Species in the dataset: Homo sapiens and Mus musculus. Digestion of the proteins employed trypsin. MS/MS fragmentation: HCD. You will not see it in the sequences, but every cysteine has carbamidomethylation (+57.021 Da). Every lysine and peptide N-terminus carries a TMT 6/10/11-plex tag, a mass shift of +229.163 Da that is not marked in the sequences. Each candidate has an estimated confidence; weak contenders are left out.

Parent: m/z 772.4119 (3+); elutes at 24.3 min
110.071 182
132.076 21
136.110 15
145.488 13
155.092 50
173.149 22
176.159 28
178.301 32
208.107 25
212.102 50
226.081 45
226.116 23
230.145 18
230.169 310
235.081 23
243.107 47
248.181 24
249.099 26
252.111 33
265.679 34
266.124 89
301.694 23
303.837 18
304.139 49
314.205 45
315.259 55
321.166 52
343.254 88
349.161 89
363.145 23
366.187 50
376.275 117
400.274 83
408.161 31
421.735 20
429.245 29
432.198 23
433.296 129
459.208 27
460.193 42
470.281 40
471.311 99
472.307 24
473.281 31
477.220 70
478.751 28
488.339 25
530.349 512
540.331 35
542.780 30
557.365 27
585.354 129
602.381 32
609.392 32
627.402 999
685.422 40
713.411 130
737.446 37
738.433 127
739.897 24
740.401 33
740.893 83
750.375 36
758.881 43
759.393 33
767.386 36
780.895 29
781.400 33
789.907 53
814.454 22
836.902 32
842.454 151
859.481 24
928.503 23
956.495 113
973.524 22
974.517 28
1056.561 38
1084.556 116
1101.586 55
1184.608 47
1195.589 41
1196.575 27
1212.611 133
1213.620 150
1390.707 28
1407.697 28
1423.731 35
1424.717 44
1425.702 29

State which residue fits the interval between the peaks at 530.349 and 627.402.
The residue matching the gap of 97.053 is proline (P), residue mass 97.053.

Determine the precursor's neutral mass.
2314.214 Da, obtained as 3 × (m/z − 1.00728).

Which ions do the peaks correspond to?
ion	m/z
y4	627.402
y3	530.349
cleaved tag	230.169
imm(H)	110.071
b6	842.454
b9 isotope	1213.620
b9	1212.611
b5	713.411
y2	433.296
b4	585.354
y5-NH3	738.433
y1	376.275
b8	1084.556
b7	956.495
b3	471.311
int(HQ)	266.124
int(PNH)	349.161
b1	343.254
b2	400.274
int(QPNH)	477.220
a1	315.259
int(PN)	212.102
int(NQ)	243.107
y4 2+	314.205
b9-NH3	1195.589
a5	685.422
a8	1056.561
y3 2+	265.679
int(NH)	252.111
b12 2+ isotope	781.400
y4-H2O	609.392
b12 2+	780.895
a7	928.503

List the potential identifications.
1. LGANQENQQPNHQPPGK	firm

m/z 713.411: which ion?
Ion b5 is the peak at m/z 713.411: the first 5 residues (LGANQ), charge 1+.